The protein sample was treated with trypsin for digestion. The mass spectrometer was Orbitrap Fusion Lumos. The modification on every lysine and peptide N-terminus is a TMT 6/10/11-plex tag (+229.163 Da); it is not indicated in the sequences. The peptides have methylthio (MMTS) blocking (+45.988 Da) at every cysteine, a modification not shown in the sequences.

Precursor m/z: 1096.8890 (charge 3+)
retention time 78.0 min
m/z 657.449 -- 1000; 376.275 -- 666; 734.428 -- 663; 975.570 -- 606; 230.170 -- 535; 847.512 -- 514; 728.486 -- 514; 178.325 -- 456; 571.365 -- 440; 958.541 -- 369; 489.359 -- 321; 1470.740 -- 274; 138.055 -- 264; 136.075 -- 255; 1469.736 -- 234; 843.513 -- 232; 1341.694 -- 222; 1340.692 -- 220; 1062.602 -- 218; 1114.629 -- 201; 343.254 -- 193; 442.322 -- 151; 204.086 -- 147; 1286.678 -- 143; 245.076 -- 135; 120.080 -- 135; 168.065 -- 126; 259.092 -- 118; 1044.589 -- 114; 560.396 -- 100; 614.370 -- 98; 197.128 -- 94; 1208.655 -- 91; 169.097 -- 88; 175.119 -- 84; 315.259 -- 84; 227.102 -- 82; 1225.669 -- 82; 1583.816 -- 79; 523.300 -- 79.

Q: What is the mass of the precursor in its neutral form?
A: 3287.645 Da; that is (m/z − 1.00728) times 3.

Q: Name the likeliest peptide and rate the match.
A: IVEYLQSYDEITAM[Oxidation]TGDGVN[Deamidated]DAPALK
Estimated probability: 99%

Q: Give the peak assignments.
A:
mz,ion
376.275,y1
489.359,y2
560.396,y3
657.449,y4
728.486,y5
843.513,y6
958.541,y7
1114.629,y9
1286.678,y11
343.254,b1
442.322,b2
571.365,b3
734.428,b4
847.512,b5
975.570,b6
1062.602,b7
1225.669,b8
1340.692,b9
1469.736,b10
1044.589,b7-H2O
315.259,a1
169.097,int(AP)
245.076,int(DE)
136.075,imm. Y
230.170,cleaved tag
1341.694,b9 13C
1470.740,b10 13C

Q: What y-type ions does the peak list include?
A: y1, y2, y3, y4, y5, y6, y7, y9 and y11.

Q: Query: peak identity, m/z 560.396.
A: The peak at m/z 560.396 is assigned to y3, which represents the last 3 residues (ALK), charge 1+.